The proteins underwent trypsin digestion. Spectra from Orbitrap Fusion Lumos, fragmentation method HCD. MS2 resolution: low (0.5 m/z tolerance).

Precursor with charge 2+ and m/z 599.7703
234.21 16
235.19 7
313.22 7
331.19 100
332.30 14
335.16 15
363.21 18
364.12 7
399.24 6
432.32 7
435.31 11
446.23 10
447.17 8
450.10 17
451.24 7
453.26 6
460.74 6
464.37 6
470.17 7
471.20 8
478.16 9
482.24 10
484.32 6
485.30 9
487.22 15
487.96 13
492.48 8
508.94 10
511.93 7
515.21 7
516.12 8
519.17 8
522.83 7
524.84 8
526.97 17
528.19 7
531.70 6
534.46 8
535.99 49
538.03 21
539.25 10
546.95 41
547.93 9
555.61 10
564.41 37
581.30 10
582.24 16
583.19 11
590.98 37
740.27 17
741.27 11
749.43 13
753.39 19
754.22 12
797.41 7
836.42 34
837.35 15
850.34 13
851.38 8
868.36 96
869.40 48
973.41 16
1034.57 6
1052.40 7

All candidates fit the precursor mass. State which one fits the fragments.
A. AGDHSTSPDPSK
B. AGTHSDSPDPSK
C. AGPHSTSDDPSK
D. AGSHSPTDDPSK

Answer: C, AGPHSTSDDPSK.

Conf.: firm, 99%
Fragment ions:
m/z 331.19: y3
m/z 868.36: b9
m/z 535.99: y10(2+)
m/z 869.40: b9 13C
m/z 590.98: precursor-H2O(2+)
m/z 564.41: y11(2+)
m/z 836.42: y8
m/z 753.39: b8
m/z 363.21: b4
m/z 526.97: b11(2+) or y10-H2O(2+)
m/z 450.10: b5
m/z 973.41: y9
m/z 234.21: y2
m/z 335.16: a4
m/z 487.22: y9(2+)
m/z 837.35: y8 13C
m/z 850.34: b9-H2O
m/z 749.43: y7
m/z 446.23: y4
m/z 851.38: b9-H2O 13C
m/z 313.22: y3-H2O
m/z 432.32: b5-H2O
m/z 451.24: b5 13C
m/z 364.12: b4 13C
m/z 1034.57: b11-H2O